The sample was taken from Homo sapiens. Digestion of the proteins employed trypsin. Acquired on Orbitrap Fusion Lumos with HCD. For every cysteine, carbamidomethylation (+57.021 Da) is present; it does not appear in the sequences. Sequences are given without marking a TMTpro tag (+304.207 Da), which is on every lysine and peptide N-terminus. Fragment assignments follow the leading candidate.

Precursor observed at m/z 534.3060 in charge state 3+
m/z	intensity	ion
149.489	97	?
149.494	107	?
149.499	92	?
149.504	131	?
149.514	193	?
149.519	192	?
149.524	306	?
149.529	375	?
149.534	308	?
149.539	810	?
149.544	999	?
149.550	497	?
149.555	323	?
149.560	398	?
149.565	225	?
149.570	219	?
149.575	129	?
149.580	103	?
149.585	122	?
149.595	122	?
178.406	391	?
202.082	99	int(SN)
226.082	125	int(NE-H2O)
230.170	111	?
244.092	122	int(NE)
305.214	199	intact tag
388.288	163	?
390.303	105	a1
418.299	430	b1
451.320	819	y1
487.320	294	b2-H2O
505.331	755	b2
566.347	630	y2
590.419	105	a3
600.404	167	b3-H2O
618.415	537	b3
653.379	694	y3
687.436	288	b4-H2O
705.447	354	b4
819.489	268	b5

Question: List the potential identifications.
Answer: ISLSNESN[+0.9840]K, confident

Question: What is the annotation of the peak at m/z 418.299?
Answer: At m/z 418.299 the ion is b1, which denotes the first residue (I), charge 1+.

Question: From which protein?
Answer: Glycogen phosphorylase, liver form (PYGL, P06737), residues 835 to 843.

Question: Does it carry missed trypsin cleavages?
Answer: Missed sites: 0.